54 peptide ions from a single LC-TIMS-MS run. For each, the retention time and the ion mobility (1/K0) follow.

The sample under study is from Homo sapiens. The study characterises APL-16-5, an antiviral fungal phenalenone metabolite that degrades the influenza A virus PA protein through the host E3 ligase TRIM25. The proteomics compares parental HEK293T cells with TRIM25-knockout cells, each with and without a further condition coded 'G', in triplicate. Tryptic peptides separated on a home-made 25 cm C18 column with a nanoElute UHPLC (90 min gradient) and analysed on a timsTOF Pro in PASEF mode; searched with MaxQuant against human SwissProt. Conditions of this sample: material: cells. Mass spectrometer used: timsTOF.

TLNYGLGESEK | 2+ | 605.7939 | 25.8 min | 0.928
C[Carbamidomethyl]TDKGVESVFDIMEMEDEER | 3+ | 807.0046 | 70.9 min | 0.877
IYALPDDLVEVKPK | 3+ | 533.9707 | 54.3 min | 0.835
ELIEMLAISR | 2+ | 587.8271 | 65.1 min | 0.908
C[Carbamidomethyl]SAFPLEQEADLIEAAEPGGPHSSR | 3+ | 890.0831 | 69.0 min | 1.076
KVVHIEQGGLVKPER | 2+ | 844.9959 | 12.8 min | 1.122
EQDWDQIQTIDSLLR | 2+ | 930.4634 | 78.9 min | 1.135
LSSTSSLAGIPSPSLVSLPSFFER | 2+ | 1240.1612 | 86.9 min | 1.310
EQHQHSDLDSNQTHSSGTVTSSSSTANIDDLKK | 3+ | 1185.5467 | 14.9 min | 1.110
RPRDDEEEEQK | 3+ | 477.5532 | 1.1 min | 0.775
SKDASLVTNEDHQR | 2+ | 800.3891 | 7.4 min | 1.092
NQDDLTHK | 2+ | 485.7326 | 6.8 min | 0.820
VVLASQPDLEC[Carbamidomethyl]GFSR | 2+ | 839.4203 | 47.3 min | 1.067
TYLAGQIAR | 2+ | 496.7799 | 24.4 min | 0.852
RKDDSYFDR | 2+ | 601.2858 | 9.0 min | 0.922
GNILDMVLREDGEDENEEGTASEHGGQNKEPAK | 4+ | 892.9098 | 51.7 min | 1.029
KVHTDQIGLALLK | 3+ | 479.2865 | 39.5 min | 0.811
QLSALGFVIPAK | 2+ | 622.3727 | 68.3 min | 0.951
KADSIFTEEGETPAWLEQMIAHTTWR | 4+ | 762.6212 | 83.2 min | 1.004
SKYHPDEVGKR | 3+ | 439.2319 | 6.7 min | 0.767
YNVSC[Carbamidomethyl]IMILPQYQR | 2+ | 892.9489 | 66.2 min | 1.114
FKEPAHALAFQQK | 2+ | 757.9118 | 21.4 min | 1.038
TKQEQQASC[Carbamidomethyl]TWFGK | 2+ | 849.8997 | 22.8 min | 1.076
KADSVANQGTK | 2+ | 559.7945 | 2.4 min | 0.861
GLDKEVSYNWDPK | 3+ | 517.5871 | 34.3 min | 0.820
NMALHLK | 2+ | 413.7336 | 18.0 min | 0.798
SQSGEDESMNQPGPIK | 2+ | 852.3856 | 17.3 min | 1.073
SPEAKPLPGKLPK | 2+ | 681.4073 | 13.9 min | 1.011
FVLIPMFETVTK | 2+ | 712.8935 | 83.3 min | 0.999
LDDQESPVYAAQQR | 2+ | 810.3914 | 23.8 min | 1.029
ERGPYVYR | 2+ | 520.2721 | 10.6 min | 0.867
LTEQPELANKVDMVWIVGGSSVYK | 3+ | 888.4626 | 71.9 min | 1.009
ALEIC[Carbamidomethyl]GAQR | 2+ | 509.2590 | 19.7 min | 0.829
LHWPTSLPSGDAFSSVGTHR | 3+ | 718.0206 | 53.2 min | 0.968
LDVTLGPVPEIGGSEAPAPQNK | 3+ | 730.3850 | 62.0 min | 1.009
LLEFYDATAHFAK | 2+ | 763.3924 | 53.9 min | 1.093
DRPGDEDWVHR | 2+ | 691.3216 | 14.5 min | 0.973
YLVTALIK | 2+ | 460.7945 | 52.5 min | 0.818
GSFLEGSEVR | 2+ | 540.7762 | 29.4 min | 0.857
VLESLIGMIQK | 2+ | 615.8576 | 68.4 min | 0.939
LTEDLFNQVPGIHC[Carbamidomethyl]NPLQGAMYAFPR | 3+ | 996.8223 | 80.7 min | 1.049
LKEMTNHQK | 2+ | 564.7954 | 5.0 min | 0.897
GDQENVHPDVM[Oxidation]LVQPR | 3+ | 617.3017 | 30.3 min | 0.850
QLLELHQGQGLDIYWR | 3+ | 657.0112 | 64.0 min | 0.878
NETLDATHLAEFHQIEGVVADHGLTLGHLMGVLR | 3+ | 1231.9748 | 81.6 min | 1.182
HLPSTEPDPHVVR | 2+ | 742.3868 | 15.6 min | 1.037
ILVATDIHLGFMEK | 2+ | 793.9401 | 64.8 min | 1.124
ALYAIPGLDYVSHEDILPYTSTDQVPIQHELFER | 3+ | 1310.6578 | 81.4 min | 1.290
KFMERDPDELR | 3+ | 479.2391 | 15.3 min | 0.782
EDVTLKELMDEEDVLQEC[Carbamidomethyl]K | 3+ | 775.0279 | 67.2 min | 0.901
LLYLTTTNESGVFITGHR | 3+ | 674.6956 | 58.6 min | 0.978
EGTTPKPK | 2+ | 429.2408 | 2.0 min | 0.790
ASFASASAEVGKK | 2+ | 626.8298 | 13.2 min | 0.985
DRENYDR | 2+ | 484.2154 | 6.5 min | 0.814